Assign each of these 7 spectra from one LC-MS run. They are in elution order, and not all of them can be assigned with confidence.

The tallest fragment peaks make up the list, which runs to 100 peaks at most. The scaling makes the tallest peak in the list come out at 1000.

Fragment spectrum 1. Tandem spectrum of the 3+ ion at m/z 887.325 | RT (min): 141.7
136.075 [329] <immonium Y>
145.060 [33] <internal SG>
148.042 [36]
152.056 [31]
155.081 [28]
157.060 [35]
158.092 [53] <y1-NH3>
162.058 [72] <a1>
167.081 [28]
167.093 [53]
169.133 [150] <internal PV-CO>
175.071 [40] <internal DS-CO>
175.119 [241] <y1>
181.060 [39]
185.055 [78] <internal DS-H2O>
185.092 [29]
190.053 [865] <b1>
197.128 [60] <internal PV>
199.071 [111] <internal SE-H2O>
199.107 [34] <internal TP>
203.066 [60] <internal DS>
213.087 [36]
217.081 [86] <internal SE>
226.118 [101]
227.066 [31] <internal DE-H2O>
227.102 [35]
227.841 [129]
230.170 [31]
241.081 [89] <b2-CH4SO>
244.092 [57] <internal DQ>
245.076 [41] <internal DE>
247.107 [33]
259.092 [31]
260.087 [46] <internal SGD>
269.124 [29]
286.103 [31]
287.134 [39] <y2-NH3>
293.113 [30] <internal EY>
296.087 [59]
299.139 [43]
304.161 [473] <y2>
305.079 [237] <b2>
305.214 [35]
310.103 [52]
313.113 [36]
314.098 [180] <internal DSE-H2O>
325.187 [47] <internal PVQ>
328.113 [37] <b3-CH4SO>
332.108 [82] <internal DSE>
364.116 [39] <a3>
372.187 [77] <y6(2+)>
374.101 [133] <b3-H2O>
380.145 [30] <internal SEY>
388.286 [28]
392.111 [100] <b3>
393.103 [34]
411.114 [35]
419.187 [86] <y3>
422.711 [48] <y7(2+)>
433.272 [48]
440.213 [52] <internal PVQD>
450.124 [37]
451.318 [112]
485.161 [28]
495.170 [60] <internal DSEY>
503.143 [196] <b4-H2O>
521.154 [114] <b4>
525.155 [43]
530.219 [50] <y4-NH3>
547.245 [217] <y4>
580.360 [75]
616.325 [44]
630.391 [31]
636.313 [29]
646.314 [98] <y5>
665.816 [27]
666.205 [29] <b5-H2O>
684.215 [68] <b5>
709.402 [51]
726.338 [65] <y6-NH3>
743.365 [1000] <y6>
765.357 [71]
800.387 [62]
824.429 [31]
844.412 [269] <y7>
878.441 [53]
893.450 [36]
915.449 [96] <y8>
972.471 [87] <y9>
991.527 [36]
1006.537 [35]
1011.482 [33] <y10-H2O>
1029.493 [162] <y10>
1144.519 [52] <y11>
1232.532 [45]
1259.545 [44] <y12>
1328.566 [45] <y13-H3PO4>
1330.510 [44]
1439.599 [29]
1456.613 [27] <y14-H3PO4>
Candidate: [+42.0106]-M[+15.9949]DSEYYSGDQS[+79.9663]DDGGATPVQDER, probability 0.75 / [+42.0106]-M[+15.9949]DSEYYS[+79.9663]GDQSDDGGATPVQDER, probability 0.20
The fragments leave the site open.
Source protein: Protein IWS1 homolog (IWS1, Q96ST2)
Location: 1-23

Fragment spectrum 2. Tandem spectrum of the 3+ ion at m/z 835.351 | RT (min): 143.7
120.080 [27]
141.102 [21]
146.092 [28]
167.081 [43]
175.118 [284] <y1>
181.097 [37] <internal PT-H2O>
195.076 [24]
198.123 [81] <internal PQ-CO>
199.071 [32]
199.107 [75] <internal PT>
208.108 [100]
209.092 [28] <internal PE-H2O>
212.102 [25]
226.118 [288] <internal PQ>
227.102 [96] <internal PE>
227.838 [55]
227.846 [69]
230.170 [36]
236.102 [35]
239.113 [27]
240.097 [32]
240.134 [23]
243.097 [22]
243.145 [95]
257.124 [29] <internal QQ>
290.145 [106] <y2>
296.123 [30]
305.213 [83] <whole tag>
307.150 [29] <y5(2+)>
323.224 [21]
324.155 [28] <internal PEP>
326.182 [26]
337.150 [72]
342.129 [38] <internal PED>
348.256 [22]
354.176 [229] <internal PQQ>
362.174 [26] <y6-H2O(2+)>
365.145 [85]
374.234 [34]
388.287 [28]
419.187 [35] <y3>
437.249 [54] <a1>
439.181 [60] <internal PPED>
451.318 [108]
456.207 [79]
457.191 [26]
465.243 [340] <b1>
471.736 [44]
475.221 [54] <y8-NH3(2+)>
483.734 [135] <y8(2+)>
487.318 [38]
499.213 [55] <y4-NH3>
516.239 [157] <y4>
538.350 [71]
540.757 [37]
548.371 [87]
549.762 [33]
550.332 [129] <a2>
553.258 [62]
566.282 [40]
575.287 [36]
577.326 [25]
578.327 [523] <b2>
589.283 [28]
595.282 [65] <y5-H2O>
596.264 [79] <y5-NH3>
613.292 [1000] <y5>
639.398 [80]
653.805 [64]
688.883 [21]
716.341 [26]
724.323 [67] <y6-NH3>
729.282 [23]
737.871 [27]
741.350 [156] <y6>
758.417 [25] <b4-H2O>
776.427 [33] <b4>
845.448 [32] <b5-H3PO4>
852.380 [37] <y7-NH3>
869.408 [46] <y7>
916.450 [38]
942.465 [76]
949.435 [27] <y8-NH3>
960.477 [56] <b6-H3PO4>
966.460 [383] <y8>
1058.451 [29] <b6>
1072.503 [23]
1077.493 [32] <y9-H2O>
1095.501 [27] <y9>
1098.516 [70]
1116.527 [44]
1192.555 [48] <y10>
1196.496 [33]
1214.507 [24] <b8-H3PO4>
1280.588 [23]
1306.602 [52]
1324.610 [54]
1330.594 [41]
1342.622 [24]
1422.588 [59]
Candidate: [+304.2071]-C[+57.0215]LPTS[+79.9663]DSS[+79.9663]PEPQQPPEDR, probability 0.65 / [+304.2071]-C[+57.0215]LPTS[+79.9663]DS[+79.9663]SPEPQQPPEDR, probability 0.25
The fragments leave the site open.
Source protein: Centrosomal protein of 131 kDa (CEP131, Q9UPN4)
Location: 410-427

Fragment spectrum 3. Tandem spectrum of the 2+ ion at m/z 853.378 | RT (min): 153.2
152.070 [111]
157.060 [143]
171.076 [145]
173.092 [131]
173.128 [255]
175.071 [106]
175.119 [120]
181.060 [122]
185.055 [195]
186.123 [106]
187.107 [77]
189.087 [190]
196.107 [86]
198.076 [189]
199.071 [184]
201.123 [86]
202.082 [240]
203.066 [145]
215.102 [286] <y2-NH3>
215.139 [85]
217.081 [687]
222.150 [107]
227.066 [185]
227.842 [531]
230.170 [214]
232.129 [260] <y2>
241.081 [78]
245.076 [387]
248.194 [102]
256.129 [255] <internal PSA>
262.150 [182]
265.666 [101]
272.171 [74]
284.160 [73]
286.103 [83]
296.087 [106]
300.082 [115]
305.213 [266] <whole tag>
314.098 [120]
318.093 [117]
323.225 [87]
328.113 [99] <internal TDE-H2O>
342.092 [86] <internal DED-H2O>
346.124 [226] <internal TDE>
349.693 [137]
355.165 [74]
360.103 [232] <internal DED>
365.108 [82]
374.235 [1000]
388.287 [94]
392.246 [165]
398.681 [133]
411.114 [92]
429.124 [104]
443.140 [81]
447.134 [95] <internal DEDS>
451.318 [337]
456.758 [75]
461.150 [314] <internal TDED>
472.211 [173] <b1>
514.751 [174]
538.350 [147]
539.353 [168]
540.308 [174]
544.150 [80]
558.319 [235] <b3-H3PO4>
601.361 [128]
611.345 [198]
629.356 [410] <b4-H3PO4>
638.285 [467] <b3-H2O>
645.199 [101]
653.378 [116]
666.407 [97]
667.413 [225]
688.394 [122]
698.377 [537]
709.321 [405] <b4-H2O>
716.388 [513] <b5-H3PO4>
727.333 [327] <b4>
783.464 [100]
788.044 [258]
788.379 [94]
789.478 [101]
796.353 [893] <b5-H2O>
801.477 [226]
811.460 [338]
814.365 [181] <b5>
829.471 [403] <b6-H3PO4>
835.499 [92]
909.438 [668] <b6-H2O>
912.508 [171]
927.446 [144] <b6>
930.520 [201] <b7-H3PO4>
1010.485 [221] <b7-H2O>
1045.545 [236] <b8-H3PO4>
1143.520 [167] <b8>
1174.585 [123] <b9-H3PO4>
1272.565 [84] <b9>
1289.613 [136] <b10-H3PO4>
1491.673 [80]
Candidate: [+304.2071]-S[+79.9663]PSASITDEDSNV, probability 0.98
Chemical formula: C60[13C]7H110N15[15N]2O32P
Backbone bonds with an ion: 7 of 12
Source protein: Liprin-beta-1 (PPFIBP1, Q86W92)
Location: 999-1011

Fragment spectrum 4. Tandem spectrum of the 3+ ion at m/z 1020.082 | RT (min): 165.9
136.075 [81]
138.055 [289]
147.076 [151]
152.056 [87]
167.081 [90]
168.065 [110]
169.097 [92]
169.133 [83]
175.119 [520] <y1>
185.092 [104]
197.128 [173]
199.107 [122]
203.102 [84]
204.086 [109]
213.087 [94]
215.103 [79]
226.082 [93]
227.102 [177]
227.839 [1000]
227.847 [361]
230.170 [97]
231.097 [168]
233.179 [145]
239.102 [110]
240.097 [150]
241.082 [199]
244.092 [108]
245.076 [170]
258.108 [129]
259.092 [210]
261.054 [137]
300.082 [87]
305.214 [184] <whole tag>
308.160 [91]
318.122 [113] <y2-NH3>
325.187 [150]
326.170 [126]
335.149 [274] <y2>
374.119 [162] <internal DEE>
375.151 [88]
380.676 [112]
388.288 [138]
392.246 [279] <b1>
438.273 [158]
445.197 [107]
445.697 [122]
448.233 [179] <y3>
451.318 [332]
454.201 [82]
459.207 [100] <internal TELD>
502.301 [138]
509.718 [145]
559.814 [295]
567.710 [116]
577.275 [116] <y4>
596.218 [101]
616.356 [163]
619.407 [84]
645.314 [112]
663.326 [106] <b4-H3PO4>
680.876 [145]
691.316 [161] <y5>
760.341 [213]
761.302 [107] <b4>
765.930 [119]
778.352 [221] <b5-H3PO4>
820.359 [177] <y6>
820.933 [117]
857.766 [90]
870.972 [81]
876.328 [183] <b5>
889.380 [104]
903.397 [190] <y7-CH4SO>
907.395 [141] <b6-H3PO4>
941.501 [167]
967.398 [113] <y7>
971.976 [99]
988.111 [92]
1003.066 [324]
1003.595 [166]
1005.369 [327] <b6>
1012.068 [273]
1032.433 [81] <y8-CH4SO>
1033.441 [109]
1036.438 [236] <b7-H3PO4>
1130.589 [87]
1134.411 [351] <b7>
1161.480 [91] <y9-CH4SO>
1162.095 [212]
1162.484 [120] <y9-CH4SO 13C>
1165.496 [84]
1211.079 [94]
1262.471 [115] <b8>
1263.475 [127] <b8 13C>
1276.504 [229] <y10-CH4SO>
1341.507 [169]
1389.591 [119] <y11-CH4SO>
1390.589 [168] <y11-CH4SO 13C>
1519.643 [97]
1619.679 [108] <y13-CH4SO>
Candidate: [+304.2071]-SS[+79.9663]SDDEEQLTELDEEM[+15.9949]ENEIC[+57.0215]R, probability 0.55 / [+304.2071]-SSS[+79.9663]DDEEQLTELDEEM[+15.9949]ENEIC[+57.0215]R, probability 0.40
The fragments leave the site open.
Source protein: Protein SAAL1 (SAAL1, Q96ER3)
Location: 54-75

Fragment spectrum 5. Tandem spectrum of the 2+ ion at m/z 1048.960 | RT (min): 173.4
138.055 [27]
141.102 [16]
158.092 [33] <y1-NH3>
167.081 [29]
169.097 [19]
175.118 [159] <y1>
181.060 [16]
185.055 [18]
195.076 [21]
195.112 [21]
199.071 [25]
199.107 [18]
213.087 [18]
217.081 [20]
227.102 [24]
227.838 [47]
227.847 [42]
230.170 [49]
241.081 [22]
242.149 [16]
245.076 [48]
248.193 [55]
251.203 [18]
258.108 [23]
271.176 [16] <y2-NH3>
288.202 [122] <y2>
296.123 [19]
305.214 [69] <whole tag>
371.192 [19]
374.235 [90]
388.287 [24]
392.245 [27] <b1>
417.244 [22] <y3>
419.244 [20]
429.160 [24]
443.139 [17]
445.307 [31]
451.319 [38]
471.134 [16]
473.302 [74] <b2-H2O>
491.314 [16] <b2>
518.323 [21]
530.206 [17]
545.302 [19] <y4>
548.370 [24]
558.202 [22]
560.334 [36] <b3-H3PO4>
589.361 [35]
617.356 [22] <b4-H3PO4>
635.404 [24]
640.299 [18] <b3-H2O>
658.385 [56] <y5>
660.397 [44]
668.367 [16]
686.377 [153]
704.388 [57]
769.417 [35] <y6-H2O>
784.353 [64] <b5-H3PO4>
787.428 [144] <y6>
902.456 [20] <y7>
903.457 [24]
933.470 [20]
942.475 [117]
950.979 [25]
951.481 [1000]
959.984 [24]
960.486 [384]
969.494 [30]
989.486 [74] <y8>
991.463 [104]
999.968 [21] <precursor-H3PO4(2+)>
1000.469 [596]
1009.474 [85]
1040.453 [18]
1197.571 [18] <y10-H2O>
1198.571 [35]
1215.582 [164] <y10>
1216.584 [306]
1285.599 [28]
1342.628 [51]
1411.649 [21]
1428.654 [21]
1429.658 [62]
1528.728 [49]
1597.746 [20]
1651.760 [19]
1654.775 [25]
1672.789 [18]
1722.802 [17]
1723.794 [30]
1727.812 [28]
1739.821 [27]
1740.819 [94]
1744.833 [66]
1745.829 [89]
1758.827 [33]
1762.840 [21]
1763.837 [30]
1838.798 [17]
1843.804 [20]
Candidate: [+304.2071]-SVS[+79.9663]GS[+79.9663]PESDELQELR, probability 0.50 / [+304.2071]-S[+79.9663]VSGS[+79.9663]PESDELQELR, probability 0.45
The fragments leave the site open.
Source protein: Treslin (TICRR, Q7Z2Z1)
Location: 834-848

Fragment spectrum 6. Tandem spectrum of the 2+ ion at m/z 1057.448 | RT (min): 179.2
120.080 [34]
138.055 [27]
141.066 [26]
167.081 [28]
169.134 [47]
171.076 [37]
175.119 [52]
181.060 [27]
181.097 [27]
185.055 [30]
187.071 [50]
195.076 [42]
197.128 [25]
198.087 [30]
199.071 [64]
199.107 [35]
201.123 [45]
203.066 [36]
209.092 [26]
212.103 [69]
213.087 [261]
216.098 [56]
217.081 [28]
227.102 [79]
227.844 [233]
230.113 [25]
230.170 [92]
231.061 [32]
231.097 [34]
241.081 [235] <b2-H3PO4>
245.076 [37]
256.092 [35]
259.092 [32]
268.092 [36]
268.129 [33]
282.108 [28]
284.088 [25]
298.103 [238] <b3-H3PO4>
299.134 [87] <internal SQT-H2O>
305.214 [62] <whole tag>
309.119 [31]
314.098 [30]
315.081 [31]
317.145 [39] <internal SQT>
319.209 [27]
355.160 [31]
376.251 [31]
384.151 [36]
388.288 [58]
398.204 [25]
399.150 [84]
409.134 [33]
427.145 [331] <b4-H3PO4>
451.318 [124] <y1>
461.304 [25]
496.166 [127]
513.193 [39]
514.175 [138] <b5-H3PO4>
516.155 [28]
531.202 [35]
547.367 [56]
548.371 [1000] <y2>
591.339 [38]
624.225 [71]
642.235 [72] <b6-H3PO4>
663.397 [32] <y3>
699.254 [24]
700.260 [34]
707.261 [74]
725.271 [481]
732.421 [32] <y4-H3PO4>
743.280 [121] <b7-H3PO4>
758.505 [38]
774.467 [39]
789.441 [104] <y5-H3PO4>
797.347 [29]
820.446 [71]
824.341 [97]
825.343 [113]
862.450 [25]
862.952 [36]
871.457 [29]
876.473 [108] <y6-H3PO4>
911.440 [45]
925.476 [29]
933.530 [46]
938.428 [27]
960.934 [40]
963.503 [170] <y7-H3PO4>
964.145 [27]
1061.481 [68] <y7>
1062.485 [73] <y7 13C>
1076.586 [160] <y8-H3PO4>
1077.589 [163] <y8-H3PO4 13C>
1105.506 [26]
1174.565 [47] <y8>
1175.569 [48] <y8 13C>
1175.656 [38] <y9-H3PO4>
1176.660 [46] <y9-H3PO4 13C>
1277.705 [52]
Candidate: [+42.0106]-S[+79.9663]EGESQTVLSSGS[+79.9663]DPK[+304.2071], probability 0.90
Chemical formula: C74[13C]7H135N19[15N]2O40P2
Backbone bonds with an ion: 5 of 15
Source protein: Nuclear receptor-binding protein (NRBP1, Q9UHY1)
Location: 2-17

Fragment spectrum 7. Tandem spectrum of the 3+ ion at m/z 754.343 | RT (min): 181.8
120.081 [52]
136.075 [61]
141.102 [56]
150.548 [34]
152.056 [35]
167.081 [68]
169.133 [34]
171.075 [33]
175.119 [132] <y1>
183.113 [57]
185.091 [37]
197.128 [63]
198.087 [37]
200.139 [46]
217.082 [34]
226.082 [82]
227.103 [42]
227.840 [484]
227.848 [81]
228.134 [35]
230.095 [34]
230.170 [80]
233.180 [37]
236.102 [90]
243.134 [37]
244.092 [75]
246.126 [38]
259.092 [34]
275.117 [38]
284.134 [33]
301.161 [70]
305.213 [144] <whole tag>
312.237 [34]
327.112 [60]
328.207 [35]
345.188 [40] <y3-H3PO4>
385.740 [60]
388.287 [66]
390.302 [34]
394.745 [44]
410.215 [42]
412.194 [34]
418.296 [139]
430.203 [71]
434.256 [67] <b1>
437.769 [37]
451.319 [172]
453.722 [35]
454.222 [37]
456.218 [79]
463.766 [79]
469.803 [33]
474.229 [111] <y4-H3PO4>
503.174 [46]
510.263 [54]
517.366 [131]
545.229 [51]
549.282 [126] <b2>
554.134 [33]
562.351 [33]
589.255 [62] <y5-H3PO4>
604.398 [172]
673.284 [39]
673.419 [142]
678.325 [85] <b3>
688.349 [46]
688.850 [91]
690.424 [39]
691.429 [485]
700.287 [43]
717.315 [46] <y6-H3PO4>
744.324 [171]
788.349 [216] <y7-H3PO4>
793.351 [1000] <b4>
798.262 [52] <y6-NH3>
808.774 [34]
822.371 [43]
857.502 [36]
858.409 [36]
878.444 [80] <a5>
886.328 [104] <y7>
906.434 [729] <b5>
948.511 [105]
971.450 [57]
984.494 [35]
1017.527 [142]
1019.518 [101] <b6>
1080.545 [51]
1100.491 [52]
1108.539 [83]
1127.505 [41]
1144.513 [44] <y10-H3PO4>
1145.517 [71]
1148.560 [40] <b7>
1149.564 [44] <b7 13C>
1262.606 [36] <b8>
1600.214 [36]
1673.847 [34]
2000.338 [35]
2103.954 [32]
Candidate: [+304.2071]-EDEDLIENLAQDETS[+79.9663]R, probability 0.65 / [+304.2071]-EDEDLIENLAQDET[+79.9663]SR, probability 0.35
The fragments leave the site open.
Source protein: Protein Mdm4 (MDM4, O15151)
Location: 170-185

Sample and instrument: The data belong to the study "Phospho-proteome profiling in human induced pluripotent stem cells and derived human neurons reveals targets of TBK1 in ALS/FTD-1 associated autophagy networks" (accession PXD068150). Sampled organism(s): Homo sapiens. Cell pellets lysed in guanidine HCl, reduced, alkylated, LysC/trypsin digested, TMTpro 18-plex labelled and pooled; TiO2 phosphopeptide enrichment with flow-through kept; high-pH reversed-phase fractionation; Orbitrap LC-MS/MS with HCD MS2. The sample: method: TMTpro 18-plex, Orbitrap HCD MS2. The digesting enzyme was trypsin. Ions fragmented via HCD.